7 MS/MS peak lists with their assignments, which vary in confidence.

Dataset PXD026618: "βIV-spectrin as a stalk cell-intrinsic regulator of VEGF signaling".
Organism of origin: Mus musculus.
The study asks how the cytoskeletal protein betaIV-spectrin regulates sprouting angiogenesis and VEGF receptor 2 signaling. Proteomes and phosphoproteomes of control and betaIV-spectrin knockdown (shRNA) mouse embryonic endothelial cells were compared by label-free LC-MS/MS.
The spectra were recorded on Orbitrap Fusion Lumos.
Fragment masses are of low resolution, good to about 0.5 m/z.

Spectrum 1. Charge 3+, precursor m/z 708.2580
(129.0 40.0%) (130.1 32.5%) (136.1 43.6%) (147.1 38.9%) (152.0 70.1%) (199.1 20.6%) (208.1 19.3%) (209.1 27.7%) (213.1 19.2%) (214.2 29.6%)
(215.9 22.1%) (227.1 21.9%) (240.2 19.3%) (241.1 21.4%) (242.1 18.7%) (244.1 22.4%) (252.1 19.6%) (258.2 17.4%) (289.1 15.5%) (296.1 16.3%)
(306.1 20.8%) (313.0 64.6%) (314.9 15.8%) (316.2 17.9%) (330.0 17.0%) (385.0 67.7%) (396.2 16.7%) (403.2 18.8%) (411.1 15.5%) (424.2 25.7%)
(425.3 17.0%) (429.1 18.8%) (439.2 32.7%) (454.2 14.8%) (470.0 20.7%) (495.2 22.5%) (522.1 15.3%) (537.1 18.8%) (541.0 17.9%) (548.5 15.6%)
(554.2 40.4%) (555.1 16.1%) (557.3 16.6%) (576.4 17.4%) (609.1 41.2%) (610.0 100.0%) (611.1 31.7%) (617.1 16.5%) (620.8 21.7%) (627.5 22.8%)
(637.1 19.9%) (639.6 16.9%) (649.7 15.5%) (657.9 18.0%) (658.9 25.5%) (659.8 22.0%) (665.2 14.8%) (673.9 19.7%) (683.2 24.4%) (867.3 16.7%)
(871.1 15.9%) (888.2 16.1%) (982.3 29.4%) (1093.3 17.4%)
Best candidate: QPSQADTGEEDS[+79.9663]DEDYEK
Match probability: 0.95
Other possibilities: none
Modified residues: phosphorylation on S12; Mass error: -0.7 ppm; Share of listed intensity explained: 29%; Bonds covered: 6 of 17; Precursor neutral mass: 2121.752 Da
Fragment assignments: 147.1 y1; 439.2 y3; 554.2 y4; 683.2 y5; 313.0 b3; 522.1 b10++; 129.0 y1-H2O; 867.3 y7-H3PO4; 982.3 y8-H3PO4; 620.8 y10-H3PO4++; 208.1 b2-H2O; 296.1 b3-NH3; 424.2 b4-NH3; 495.2 b5-NH3; 136.1 immonium Y; 555.1 y4 isotope

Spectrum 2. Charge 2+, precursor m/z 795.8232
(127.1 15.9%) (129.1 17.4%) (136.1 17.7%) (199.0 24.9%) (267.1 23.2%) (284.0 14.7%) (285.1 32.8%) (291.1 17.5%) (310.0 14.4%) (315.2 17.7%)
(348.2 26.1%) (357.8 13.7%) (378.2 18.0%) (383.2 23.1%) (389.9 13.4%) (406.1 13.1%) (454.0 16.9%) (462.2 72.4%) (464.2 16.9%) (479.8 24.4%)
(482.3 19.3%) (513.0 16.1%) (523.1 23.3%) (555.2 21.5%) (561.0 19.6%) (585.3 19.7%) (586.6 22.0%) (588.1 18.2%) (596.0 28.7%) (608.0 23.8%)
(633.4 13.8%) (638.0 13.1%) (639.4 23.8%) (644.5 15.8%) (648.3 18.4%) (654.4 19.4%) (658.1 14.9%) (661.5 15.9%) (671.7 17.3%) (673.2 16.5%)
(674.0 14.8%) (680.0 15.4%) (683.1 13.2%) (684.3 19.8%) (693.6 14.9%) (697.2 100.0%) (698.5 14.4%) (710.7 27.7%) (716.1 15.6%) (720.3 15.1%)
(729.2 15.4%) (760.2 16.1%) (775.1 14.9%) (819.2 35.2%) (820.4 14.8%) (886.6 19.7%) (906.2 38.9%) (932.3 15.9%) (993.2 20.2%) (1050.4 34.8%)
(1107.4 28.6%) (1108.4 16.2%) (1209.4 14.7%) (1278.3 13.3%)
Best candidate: TNS[+79.9663]TGGSSGNSVGGGSGK
Match probability: 0.85
Other possibilities: T[+79.9663]NSTGGSSGNSVGGGSGK (confidence 0.05)
The peaks do not settle the modification site.
Modified residues: phosphorylation on S3; Mass error: -0.0 ppm; Share of listed intensity explained: 37%; Bonds covered: 11 of 17; Precursor neutral mass: 1589.632 Da
Fragment assignments for the leading candidate: 291.1 y3; 348.2 y4; 462.2 y6; 561.0 y7; 648.3 y8; 819.2 y10; 906.2 y11; 993.2 y12; 1050.4 y13; 1107.4 y14; 383.2 b3; 639.4 y16-H3PO4++; 199.0 b2-NH3; 285.1 b3-H3PO4; 523.1 b5-H2O; 932.3 b11-H3PO4; 513.0 a5; 820.4 y10 isotope; 1108.4 y14 isotope

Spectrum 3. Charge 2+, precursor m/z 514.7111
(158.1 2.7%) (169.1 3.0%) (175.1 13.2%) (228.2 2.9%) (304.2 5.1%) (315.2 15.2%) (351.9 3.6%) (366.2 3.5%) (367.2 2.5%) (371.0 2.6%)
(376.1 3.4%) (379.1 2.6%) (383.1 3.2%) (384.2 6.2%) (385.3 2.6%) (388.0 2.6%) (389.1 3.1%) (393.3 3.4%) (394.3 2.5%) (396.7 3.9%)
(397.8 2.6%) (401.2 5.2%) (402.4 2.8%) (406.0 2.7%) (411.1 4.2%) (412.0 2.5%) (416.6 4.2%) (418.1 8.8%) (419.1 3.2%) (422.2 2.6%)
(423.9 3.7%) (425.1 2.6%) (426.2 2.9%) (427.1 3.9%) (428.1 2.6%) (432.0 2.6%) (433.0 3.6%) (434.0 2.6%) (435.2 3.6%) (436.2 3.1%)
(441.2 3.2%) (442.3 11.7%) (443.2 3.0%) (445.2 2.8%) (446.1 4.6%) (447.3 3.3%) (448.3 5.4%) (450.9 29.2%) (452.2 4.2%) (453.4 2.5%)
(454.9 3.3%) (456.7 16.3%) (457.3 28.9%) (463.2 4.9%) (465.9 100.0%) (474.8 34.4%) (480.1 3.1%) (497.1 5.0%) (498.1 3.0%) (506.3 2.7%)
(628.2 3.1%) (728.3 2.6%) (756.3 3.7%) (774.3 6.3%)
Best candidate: RASS[+79.9663]ENER
Match probability: 0.75
Other possibilities: RAS[+79.9663]SENER (confidence 0.20)
The peaks do not settle the modification site.
Precursor neutral mass: 1027.408 Da
Fragment assignments for the leading candidate: 175.1 y1; 304.2 y2; 418.1 y3; 228.2 b2; 315.2 b3; 774.3 y7-H3PO4; 384.2 b4-H3PO4; 756.3 b7-H3PO4; 465.9 p-H3PO4++; 419.1 y3 isotope

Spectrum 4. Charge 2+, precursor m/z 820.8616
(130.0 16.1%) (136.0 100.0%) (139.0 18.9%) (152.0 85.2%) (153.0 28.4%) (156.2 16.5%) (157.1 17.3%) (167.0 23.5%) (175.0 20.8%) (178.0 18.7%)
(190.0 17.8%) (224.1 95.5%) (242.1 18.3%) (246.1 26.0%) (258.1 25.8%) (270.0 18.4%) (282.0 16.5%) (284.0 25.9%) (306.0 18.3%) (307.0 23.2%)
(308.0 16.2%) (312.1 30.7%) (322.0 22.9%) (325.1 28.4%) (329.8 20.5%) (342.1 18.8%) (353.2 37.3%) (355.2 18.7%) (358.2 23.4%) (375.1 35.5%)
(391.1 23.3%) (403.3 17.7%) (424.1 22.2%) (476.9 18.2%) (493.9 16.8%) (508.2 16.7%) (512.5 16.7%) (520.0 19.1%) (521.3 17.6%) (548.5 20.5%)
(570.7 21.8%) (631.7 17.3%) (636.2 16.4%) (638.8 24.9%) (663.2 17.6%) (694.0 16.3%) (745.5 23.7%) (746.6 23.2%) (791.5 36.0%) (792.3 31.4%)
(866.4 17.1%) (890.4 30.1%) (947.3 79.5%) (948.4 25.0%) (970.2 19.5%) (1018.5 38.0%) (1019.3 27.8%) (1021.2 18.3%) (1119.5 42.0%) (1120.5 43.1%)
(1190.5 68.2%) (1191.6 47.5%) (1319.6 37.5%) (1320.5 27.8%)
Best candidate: S[+79.9663]PGEATAGVSTLDEAR
Match probability: 0.99
Other possibilities: none
Modified residues: phosphorylation on S1; Mass error: -0.3 ppm; Share of listed intensity explained: 43%; Bonds covered: 10 of 15; Precursor neutral mass: 1639.709 Da
Fragment assignments: 175.0 y1; 246.1 y2; 375.1 y3; 791.5 y7; 890.4 y8; 947.3 y9; 1018.5 y10; 1119.5 y11; 1190.5 y12; 1319.6 y13; 322.0 b3; 157.1 y1-H2O; 358.2 y3-NH3; 167.0 b2-H3PO4; 224.1 b3-H3PO4; 353.2 b4-H3PO4; 424.1 b5-H3PO4; 948.4 y9 isotope; 1019.3 y10 isotope; 1191.6 y12 isotope; 1320.5 y13 isotope

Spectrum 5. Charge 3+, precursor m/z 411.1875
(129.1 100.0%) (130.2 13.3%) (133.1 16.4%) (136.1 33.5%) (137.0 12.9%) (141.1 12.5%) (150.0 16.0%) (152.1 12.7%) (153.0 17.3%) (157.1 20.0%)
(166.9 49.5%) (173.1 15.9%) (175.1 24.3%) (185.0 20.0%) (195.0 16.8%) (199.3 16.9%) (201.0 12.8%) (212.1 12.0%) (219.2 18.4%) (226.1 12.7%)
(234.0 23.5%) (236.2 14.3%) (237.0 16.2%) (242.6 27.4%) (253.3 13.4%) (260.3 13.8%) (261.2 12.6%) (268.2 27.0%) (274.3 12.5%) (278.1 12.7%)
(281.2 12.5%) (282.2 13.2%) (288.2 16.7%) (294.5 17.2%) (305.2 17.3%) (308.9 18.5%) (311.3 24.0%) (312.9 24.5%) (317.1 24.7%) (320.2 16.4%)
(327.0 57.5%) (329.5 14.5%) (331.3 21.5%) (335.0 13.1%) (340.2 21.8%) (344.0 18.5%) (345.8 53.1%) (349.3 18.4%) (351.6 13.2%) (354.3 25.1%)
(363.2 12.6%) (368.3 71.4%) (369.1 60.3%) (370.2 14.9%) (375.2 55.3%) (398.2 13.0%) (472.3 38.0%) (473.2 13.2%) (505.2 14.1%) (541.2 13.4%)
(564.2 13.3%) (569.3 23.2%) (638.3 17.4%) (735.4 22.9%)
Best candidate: S[+79.9663]KLSPS[+79.9663]PSLR
Match probability: 0.55
Other possibilities: SKLS[+79.9663]PS[+79.9663]PSLR (confidence 0.40)
The peaks do not settle the modification site.
Precursor neutral mass: 1230.541 Da
Fragment assignments for the leading candidate: 175.1 y1; 288.2 y2; 375.2 y3; 472.3 y4; 398.2 b4-H3PO4; 268.2 a2; 473.2 y4 isotope

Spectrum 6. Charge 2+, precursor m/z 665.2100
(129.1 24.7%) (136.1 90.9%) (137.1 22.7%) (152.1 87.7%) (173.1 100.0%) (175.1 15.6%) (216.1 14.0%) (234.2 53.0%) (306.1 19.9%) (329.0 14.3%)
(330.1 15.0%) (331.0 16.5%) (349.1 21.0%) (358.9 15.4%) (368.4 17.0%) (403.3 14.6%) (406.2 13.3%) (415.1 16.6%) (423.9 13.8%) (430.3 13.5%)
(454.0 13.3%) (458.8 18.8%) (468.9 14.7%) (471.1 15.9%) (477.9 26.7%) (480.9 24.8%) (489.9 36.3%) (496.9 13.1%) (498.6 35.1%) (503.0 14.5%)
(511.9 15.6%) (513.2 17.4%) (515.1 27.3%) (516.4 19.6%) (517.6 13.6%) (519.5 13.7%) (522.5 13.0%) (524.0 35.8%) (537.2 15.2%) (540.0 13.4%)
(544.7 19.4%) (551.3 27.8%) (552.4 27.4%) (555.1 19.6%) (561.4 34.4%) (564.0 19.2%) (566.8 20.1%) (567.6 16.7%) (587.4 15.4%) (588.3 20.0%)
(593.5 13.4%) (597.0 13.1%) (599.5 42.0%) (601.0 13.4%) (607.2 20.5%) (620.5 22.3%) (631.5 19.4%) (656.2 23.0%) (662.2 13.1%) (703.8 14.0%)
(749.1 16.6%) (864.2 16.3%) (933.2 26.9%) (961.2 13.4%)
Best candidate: S[+79.9663]LSDS[+79.9663]ESDDSK
Match probability: 0.45
Other possibilities: SLS[+79.9663]DS[+79.9663]ESDDSK (confidence 0.15); S[+79.9663]LSDSES[+79.9663]DDSK (confidence 0.15)
The peaks do not settle the modification site.
Precursor neutral mass: 1328.405 Da
Fragment assignments for the leading candidate: 234.2 y2; 349.1 y3; 551.3 y5; 129.1 y1-H2O; 216.1 y2-H2O; 864.2 y8-H3PO4; 656.2 p-H2O++

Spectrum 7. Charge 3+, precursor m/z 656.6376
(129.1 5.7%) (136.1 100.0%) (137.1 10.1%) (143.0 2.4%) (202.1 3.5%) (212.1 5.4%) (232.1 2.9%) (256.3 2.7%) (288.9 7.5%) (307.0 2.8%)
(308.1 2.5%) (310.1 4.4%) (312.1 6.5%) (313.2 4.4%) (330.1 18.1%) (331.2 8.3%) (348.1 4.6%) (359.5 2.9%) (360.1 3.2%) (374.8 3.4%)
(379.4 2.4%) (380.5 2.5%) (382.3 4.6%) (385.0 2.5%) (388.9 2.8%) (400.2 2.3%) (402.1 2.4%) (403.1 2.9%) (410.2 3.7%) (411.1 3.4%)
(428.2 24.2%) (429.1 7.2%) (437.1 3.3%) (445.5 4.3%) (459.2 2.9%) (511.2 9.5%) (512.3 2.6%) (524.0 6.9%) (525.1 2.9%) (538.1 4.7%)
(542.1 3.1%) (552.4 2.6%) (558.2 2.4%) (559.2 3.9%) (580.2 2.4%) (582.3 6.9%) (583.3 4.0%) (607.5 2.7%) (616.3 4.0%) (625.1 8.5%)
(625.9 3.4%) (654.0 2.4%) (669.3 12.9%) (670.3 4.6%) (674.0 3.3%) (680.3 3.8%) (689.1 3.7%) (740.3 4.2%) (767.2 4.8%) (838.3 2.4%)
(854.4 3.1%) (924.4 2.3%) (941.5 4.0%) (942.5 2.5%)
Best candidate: AAS[+79.9663]PSKPPISNASAT[+79.9663]PVGR
Match probability: 0.95
Other possibilities: none
Modified residues: phosphorylation on S3 and phosphorylation on T15; Mass error: -0.3 ppm; Share of listed intensity explained: 29%; Bonds covered: 7 of 18; Precursor neutral mass: 1966.891 Da
Fragment assignments: 232.1 y2; 428.2 y4; 767.2 y7; 838.3 y8; 674.0 y13++; 143.0 b2; 310.1 b3; 582.3 y6-H3PO4; 669.3 y7-H3PO4; 740.3 y8-H3PO4; 854.4 y9-H3PO4; 941.5 y10-H3PO4; 212.1 b3-H3PO4; 552.4 b12-H3PO4++; 511.2 y5-H3PO4 or y10-H2O++; 625.1 y13-H3PO4++ or y12++; 429.1 y4 isotope; 670.3 y7-H3PO4 isotope; 942.5 y10-H3PO4 isotope